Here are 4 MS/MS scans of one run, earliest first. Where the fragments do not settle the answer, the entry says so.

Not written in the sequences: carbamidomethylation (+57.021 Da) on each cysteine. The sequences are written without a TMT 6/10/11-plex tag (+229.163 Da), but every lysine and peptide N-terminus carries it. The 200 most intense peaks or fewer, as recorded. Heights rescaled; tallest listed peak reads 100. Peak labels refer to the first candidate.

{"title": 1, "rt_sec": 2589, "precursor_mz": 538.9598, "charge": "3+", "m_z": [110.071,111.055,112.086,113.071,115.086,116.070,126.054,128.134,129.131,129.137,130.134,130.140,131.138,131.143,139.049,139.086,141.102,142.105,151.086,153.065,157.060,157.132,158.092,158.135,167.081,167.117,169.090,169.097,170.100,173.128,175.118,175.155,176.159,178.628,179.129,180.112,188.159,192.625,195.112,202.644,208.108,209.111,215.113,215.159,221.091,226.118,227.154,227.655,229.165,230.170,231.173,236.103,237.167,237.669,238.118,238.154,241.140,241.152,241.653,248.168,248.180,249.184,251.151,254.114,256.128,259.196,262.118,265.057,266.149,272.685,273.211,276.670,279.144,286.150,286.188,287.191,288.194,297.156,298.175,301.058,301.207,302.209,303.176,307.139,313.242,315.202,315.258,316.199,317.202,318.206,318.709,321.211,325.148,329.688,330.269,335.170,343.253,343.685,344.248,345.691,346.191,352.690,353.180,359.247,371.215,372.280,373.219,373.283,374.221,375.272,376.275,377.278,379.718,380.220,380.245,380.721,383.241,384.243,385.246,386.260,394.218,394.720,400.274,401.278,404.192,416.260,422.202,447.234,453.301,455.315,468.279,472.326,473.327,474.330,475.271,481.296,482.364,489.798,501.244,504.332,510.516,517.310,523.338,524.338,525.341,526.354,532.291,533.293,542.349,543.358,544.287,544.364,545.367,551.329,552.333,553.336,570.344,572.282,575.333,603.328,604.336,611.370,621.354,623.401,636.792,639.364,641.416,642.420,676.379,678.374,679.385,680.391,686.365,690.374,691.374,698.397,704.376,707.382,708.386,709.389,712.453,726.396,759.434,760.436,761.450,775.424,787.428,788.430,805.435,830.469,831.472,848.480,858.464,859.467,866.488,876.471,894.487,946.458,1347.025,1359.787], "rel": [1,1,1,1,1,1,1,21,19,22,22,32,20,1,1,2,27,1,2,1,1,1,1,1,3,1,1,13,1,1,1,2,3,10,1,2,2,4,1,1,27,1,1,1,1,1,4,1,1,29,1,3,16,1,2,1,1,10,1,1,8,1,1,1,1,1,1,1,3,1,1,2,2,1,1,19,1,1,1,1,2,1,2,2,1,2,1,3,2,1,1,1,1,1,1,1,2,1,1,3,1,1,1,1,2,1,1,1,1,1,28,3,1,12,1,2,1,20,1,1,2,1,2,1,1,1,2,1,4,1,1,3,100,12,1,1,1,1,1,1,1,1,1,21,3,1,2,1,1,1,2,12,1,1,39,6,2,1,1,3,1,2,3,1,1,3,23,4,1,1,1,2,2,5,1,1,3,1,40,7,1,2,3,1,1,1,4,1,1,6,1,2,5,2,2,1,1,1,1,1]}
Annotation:
376.28: y1
473.33: y2
237.17: y2 2+
544.36: y3
272.69: y3 2+
641.42: y4
321.21: y4 2+
712.45: y5
287.19: b1
384.24: b2
481.30: b3
552.33: b4
639.36: b5
359.25: y1-NH3
455.32: y2-H2O
526.35: y3-H2O
621.35: b5-H2O
708.39: b6-H3PO4
805.44: b7-H3PO4
876.47: b8-H3PO4
259.20: a1
453.30: a3
524.34: a4
611.37: a5
141.10: internal PA-CO
167.12: internal PP-CO
169.10: internal PA
195.11: internal PP
238.12: internal PAS-H2O
256.13: internal PAS
265.06: internal S(ph)P
266.15: internal PPA
353.18: internal PPAS
230.17: tag ion
128.13: reporter ion
129.13: reporter ion
129.14: reporter ion
130.13: reporter ion
130.14: reporter ion
131.14: reporter ion
131.14: reporter ion
142.11: internal PA-CO M+1
170.10: internal PA M+1
231.17: tag ion M+1
237.67: y2 2+ M+1
288.19: b1 M+1
377.28: y1 M+1
385.25: b2 M+1
474.33: y2 M+1
525.34: a4 M+1
545.37: y3 M+1
553.34: b4 M+1
642.42: y4 M+1
709.39: b6-H3PO4 M+1
Top candidate: GPPASS(ph)PAPAPK
P(correct): 98%

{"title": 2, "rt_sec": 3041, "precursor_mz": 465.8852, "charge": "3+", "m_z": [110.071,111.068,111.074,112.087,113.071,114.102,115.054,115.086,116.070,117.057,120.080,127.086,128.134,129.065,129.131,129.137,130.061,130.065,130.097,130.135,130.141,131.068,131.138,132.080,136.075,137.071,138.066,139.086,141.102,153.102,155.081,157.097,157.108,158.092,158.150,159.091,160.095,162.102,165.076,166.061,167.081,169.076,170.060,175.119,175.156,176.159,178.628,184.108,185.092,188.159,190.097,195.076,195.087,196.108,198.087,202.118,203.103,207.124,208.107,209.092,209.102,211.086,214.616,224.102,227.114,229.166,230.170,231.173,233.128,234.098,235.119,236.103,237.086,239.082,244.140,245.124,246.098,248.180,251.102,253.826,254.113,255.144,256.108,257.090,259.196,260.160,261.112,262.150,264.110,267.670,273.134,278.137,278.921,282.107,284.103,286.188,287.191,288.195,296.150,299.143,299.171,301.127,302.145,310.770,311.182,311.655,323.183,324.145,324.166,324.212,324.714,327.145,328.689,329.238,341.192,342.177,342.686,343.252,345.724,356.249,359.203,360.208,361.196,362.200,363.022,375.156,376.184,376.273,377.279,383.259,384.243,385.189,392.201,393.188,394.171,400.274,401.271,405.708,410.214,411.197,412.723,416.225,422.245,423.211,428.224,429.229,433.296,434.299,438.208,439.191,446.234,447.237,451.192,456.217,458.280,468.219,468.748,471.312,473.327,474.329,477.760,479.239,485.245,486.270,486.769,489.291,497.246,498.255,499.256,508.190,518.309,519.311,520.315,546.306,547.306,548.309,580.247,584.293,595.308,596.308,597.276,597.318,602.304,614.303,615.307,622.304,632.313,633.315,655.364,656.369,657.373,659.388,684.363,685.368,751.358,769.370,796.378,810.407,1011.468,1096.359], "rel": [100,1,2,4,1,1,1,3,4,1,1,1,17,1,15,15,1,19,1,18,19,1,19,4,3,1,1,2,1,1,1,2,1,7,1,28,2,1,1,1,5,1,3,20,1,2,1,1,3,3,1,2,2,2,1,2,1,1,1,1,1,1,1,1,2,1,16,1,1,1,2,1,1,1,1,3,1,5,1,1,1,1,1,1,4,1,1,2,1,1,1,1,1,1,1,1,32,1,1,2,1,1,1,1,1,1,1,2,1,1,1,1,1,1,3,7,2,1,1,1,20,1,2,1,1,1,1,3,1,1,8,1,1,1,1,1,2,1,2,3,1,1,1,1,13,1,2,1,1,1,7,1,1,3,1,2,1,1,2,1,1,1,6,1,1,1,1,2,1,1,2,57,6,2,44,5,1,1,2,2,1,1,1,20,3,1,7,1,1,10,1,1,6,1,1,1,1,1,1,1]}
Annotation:
175.12: y1
262.15: y2
359.20: y3
287.19: b1
384.24: b2
547.31: b3
684.36: b4
342.69: b4 2+
157.11: y1-H2O
158.09: y1-NH3
244.14: y2-H2O
245.12: y2-NH3
341.19: y3-H2O
342.18: y3-NH3
428.22: y4-H3PO4
508.19: y4-H2O
214.62: y4-H3PO4 2+
614.30: y5-H3PO4
751.36: y6-H3PO4
376.18: y6-H3PO4 2+
1011.47: y8-H3PO4
259.20: a1
356.25: a2
519.31: a3
656.37: a4
157.10: internal PS-CO
167.08: internal PS-H2O
185.09: internal PS
273.13: internal YH-CO
296.15: internal HW-CO
301.13: internal YH
324.15: internal HW
110.07: imm. H
112.09: imm. R-NH3
136.08: imm. Y
159.09: imm. W
230.17: tag ion
128.13: reporter ion
129.13: reporter ion
129.14: reporter ion
130.14: reporter ion
130.14: reporter ion
131.14: reporter ion
111.07: imm. H M+1
160.10: imm. W M+1
231.17: tag ion M+1
288.20: b1 M+1
360.21: y3 M+1
429.23: y4-H3PO4 M+1
520.32: a3 M+1
548.31: b3 M+1
615.31: y5-H3PO4 M+1
657.37: a4 M+1
685.37: b4 M+1
Top candidate: GPYHWS(ph)PSR
P(correct): 99%

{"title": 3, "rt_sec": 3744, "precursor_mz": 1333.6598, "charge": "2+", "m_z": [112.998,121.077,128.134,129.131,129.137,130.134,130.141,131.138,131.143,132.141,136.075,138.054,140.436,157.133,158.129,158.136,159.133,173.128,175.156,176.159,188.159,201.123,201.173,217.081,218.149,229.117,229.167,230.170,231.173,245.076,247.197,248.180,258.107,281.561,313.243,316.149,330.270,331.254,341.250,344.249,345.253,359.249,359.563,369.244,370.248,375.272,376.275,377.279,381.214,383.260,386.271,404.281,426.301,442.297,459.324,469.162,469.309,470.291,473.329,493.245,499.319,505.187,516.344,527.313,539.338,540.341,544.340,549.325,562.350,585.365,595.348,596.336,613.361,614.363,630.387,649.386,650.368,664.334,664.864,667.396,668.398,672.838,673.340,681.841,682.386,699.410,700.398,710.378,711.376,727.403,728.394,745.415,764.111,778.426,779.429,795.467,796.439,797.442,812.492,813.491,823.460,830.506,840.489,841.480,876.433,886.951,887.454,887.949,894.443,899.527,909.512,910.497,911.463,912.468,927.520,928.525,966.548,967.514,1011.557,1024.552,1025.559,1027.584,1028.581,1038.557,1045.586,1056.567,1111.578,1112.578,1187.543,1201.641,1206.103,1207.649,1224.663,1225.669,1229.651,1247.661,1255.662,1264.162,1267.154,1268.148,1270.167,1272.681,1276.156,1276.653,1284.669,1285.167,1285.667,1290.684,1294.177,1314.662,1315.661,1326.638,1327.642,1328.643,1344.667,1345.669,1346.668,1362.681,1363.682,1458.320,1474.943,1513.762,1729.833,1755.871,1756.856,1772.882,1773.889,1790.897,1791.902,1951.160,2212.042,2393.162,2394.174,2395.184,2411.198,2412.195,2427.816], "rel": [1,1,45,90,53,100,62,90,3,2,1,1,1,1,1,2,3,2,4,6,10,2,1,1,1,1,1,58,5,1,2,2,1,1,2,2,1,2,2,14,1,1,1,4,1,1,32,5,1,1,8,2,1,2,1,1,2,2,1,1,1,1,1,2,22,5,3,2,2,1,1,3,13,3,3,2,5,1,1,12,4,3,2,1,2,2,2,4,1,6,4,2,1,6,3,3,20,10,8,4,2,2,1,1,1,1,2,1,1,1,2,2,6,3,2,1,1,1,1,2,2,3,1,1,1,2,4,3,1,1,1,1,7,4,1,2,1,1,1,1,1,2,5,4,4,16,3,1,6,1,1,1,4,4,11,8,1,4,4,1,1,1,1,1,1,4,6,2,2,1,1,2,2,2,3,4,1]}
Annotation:
376.28: y1
539.34: y2
667.40: y3
796.44: y4
911.46: y5
1024.55: y6
1111.58: y7
1224.66: y8
386.27: b1
544.34: b3
745.42: b5
359.25: y1-NH3
649.39: y3-H2O
650.37: y3-NH3
778.43: y4-H2O
894.44: y5-NH3
1207.65: y8-NH3
469.31: b2-H2O
470.29: b2-NH3
527.31: b3-NH3
613.36: b4-H2O
727.40: b5-H2O
728.39: b5-NH3
840.49: b6-H2O
927.52: b7-H2O
1056.57: b9-NH3
1229.65: b11-H3PO4
1344.67: b12-H3PO4
672.84: b12-H3PO4 2+
1772.88: b16-H3PO4
886.95: b16-H3PO4 2+
459.32: a2
516.34: a3
1284.67: parent-H3PO4 2+
173.13: internal IS-CO
201.12: internal IS
217.08: internal DE-CO
229.12: internal DI
245.08: internal DE
258.11: internal EQ
316.15: internal DIS
136.08: imm. Y
230.17: tag ion
128.13: reporter ion
129.13: reporter ion
129.14: reporter ion
130.13: reporter ion
130.14: reporter ion
131.14: reporter ion
131.14: reporter ion
132.14: reporter ion M+1
231.17: tag ion M+1
377.28: y1 M+1
540.34: y2 M+1
614.36: b4-H2O M+1
668.40: y3 M+1
673.34: b12-H3PO4 2+ M+1
779.43: y4-H2O M+1
797.44: y4 M+1
887.45: b16-H3PO4 2+ M+1
887.95: b16-H3PO4 2+ M+2
912.47: y5 M+1
928.53: b7-H2O M+1
1025.56: y6 M+1
1112.58: y7 M+1
1225.67: y8 M+1
1345.67: b12-H3PO4 M+1
1346.67: b12-H3PO4 M+2
1773.89: b16-H3PO4 M+1
Top candidate: RTGSNISGASS(ph)DISLDEQYK
P(correct): 45%
Other candidates: RTGSNISGAS(ph)SDISLDEQYK - 35%; RTGSNIS(ph)GASSDISLDEQYK - 20%

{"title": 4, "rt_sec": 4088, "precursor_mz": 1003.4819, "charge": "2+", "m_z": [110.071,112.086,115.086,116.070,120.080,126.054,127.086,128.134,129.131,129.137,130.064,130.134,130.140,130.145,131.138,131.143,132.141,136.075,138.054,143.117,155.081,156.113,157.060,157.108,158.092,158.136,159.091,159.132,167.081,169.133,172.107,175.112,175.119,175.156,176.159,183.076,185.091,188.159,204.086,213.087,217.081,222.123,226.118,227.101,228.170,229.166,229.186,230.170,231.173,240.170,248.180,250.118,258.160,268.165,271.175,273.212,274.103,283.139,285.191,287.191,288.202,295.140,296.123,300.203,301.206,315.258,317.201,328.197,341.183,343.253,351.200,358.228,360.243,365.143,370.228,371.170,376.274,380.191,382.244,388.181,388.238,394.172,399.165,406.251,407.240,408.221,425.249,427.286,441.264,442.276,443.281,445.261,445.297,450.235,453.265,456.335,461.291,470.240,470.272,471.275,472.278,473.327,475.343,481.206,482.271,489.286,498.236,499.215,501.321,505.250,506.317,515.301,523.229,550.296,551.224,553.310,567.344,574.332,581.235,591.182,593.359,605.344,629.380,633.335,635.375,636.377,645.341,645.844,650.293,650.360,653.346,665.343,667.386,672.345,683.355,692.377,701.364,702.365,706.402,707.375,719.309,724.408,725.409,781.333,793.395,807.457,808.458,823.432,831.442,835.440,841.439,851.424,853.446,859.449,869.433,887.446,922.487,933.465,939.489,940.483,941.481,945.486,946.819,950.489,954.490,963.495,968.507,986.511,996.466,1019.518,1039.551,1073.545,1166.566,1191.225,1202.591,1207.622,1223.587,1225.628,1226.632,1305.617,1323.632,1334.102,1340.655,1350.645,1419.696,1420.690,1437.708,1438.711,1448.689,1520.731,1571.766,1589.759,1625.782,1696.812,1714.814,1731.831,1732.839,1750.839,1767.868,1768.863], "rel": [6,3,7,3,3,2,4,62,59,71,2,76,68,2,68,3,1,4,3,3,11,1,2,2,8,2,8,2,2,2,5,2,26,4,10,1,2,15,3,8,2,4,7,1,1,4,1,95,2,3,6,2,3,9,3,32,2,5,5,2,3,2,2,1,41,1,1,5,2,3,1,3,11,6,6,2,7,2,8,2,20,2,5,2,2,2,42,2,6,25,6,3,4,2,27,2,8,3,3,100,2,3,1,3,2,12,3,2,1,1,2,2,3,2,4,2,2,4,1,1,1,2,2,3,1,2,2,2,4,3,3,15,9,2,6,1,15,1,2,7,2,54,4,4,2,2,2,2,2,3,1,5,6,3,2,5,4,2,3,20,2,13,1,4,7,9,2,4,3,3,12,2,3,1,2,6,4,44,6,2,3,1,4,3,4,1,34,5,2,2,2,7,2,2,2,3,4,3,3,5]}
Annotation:
175.12: y1
288.20: y2
442.28: y4
667.39: y6
724.41: y7
853.45: y8
940.48: y9
1039.55: y10
1225.63: y11
1340.66: y12
1437.71: y13
301.21: b1
388.24: b2
781.33: b5
157.11: y1-H2O
158.09: y1-NH3
271.18: y2-NH3
328.20: y3-NH3
425.25: y4-NH3
553.31: y5-NH3
650.36: y6-NH3
707.38: y7-NH3
835.44: y8-H2O
1207.62: y11-H2O
1323.63: y12-NH3
1419.70: y13-H2O
1520.73: y14-H3PO4
370.23: b2-H2O
471.28: b3-H3PO4
683.36: b5-H3PO4
869.43: b6-H3PO4
968.51: b7-H3PO4
273.21: a1
360.24: a2
954.49: parent-H3PO4 2+
127.09: internal GP-CO
155.08: internal GP
185.09: internal PD-CO
213.09: internal PD
217.08: internal SE
226.12: internal PQ
268.17: internal PGL
274.10: internal SEG
283.14: internal GPQ
380.19: internal GPQP
399.17: internal PDW
498.24: internal PDWV
112.09: imm. R-NH3
159.09: imm. W
230.17: tag ion
128.13: reporter ion
129.13: reporter ion
129.14: reporter ion
130.13: reporter ion
130.14: reporter ion
130.15: reporter ion
131.14: reporter ion
131.14: reporter ion
132.14: reporter ion M+1
231.17: tag ion M+1
443.28: y4 M+1
472.28: b3-H3PO4 M+1
725.41: y7 M+1
941.48: y9 M+1
1226.63: y11 M+1
1420.69: y13-H2O M+1
1438.71: y13 M+1
Top candidate: AST(ph)PDWVSEGPQPGLR
P(correct): 99%

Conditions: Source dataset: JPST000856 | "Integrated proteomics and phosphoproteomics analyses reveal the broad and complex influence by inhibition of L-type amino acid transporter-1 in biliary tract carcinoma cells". Origin (species): Homo sapiens. Recorded for this sample: strain: KKU-100; material: biliary tract cancer cells; extract: IMAC phosphopeptide enrichment. The digesting enzyme was trypsin. Acquired on Q Exactive.